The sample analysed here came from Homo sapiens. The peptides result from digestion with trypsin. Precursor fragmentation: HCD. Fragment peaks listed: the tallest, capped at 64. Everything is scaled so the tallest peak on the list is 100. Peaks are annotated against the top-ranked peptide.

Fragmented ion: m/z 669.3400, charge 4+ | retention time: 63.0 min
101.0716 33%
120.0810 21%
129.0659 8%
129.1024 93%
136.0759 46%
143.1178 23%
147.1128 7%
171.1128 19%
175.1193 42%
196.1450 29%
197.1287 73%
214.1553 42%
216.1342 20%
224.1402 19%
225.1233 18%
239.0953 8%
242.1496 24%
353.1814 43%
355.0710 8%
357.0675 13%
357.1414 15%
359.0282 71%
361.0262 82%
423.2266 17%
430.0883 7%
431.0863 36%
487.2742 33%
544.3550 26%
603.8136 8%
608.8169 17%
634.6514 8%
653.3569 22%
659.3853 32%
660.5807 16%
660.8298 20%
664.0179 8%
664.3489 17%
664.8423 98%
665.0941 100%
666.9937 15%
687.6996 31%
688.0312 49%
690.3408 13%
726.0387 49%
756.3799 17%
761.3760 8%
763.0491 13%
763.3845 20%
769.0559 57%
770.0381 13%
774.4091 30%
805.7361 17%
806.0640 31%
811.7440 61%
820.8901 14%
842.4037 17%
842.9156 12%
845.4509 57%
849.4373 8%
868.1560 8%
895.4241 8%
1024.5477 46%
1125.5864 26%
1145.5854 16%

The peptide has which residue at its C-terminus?
The residue is arginine (R).

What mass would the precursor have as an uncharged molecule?
2673.331 Da [(m/z − 1.00728) × 4].

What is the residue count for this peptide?
The peptide has 24 residues.

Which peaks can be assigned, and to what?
{"y1": 175.1193, "y4": 544.3550, "y5": 659.3853, "y6": 774.4091, "y7": 845.4509, "y7^2+": 423.2266, "y8^2+": 487.2742, "y10": 1145.5854, "y11^2+": 608.8169, "y12^2+": 690.3408, "y14^2+": 761.3760, "y18^3+": 664.0179, "y19^3+": 687.6996, "y20^3+": 726.0387, "y21^3+": 769.0559, "y22^3+": 811.7440, "y23^3+": 849.4373, "b2": 242.1496, "b2-H2O": 224.1402, "b2-NH3": 225.1233, "b3-NH3": 353.1814, "b8-NH3": 895.4241, "b11-H2O^2+": 603.8136, "b14-H2O^2+": 756.3799, "b16-H2O^2+": 842.4037, "a1": 101.0716, "a2": 214.1553, "precursor-H2O^4+": 664.8423, "precursor-NH3^4+": 665.0941, "internal AG": 129.0659, "imm. Y": 136.0759, "y18^3+ isotope": 664.3489, "y19^3+ isotope": 688.0312}

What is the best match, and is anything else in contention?
QLQEDAARLQAAYAGDKADDIQKR
Confidence: fairly high